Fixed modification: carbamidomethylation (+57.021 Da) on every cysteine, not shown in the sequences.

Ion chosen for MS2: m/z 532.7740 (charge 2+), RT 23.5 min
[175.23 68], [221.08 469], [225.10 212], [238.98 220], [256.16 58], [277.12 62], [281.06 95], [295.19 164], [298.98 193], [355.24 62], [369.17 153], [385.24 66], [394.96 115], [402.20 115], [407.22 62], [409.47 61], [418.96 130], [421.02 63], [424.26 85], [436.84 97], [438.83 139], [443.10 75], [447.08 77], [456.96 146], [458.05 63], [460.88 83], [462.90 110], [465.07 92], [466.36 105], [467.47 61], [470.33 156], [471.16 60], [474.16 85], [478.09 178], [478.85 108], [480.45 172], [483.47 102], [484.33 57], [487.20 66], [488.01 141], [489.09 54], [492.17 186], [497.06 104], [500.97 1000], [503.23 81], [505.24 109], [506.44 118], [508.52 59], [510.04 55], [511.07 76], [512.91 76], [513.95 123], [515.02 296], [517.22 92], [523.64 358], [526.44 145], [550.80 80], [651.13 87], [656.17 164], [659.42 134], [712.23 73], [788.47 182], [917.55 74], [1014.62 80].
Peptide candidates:
- M(ox)EEEKVKR (90%)
Monoisotopic mass: 1063.5332 Da
Intensity explained: 15%
Bonds covered: 5 of 7
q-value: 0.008
Taxon: Pogona vitticeps
Precursor neutral mass: 1063.533 Da
Stretches of unproven order: E4-K5, V6-K7
Identified fragments:
[175.23 68] y1, [221.08 469] unknown, [225.10 212] unknown, [238.98 220] unknown, [256.16 58] unknown, [277.12 62] b2, [281.06 95] unknown, [295.19 164] unknown, [298.98 193] unknown, [355.24 62] unknown, [369.17 153] unknown, [385.24 66] y3-NH3, [394.96 115] y6++, [402.20 115] y3, [407.22 62] unknown, [409.47 61] unknown, [418.96 130] unknown, [421.02 63] unknown, [424.26 85] unknown, [436.84 97] unknown, [438.83 139] unknown, [443.10 75] unknown, [447.08 77] unknown, [456.96 146] unknown, [458.05 63] unknown, [460.88 83] unknown, [462.90 110] unknown, [465.07 92] unknown, [466.36 105] unknown, [467.47 61] unknown, [470.33 156] unknown, [471.16 60] unknown, [474.16 85] unknown, [478.09 178] unknown, [478.85 108] unknown, [480.45 172] unknown, [483.47 102] unknown, [484.33 57] unknown, [487.20 66] unknown, [488.01 141] unknown, [489.09 54] unknown, [492.17 186] unknown, [497.06 104] unknown, [500.97 1000] unknown, [503.23 81] unknown, [505.24 109] unknown, [506.44 118] unknown, [508.52 59] unknown, [510.04 55] unknown, [511.07 76] unknown, [512.91 76] unknown, [513.95 123] unknown, [515.02 296] unknown, [517.22 92] b4-H2O, [523.64 358] precursor-H2O++, [526.44 145] unknown, [550.80 80] unknown, [651.13 87] unknown, [656.17 164] unknown, [659.42 134] y5, [712.23 73] unknown, [788.47 182] y6, [917.55 74] y7, [1014.62 80] unknown.

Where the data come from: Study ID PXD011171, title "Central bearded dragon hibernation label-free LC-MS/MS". Species of origin: Pogona vitticeps. Peptides were produced with trypsin as the protease. Run on Orbitrap Fusion Lumos. Fragment m/z values are accurate only to about 0.5.